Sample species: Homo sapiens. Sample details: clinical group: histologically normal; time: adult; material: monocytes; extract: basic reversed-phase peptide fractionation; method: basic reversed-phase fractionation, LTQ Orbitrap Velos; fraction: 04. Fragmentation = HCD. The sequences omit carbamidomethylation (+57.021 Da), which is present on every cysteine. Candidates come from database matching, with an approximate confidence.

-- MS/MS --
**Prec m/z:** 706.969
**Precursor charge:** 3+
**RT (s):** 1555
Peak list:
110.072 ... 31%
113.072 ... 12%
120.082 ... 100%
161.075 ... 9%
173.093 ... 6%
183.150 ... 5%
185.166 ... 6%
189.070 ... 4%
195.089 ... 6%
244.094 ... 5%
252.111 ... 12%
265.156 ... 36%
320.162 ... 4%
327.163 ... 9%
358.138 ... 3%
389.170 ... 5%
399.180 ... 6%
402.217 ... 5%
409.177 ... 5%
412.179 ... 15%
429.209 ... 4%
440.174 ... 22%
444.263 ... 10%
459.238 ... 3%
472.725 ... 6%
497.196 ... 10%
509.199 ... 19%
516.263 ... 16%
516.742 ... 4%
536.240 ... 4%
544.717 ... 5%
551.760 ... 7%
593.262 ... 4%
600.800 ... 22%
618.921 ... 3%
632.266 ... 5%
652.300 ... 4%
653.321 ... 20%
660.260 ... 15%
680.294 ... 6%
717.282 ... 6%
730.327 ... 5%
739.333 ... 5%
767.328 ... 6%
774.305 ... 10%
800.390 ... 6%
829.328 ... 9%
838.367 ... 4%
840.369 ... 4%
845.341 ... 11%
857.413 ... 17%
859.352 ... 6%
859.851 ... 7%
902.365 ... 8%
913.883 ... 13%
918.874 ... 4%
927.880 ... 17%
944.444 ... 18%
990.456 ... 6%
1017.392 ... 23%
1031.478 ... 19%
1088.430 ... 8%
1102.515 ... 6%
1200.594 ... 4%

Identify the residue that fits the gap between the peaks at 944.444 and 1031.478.
With a residue mass of 87.032, serine (S) matches the gap of 87.034.

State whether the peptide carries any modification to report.
Nope.

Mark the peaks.
y2 +FV = 265.156; y3 +H = 402.217; y4 +G = 459.238; y5 +G = 516.263; y6 +H = 653.321; y6^2+ = 327.163; y7 +F = 800.390; y8 +G = 857.413; y8^2+ = 429.209; y9 +S = 944.444; y9^2+ = 472.725; y10 +S = 1031.478; y11 +A = 1102.515; y11^2+ = 551.760; y16^2+ = 730.327; y18^2+ +GY = 840.369; b2 +GM = 189.070; b5 +GGH = 440.174; b6 +G = 497.196; b7 +Y = 660.260; b8 +G = 717.282; b9 +G = 774.305; b10 +A = 845.341; b11 +G = 902.365; b12 +D = 1017.392; b12^2+ = 509.199; b13 +A = 1088.430; b13^2+ = 544.717; b20^2+ = 859.352; b21^2+ +H = 927.880; b21-H2O^2+ = 918.874; a2 = 161.075; a5 = 412.179; a7 = 632.266; int GH = 195.089; int AGD = 244.094; int GGH = 252.111; int HGGH = 389.170; int GFHG = 399.180; imm. H = 110.072; imm. F = 120.082; b20^2+ 13C = 859.851

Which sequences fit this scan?
GMGGHGYGGAGDASSGFHGGHFV, near certain, 99%

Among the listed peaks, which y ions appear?
y2, y3, y4, y5, y6, y7, y8, y9, y10, y11, y16 and y18.

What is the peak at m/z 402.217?
mz=402.217; ion=y3; description=the last 3 residues (HFV), charge 1+

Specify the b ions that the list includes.
b2, b5, b6, b7, b8, b9, b10, b11, b12, b13, b20 and b21.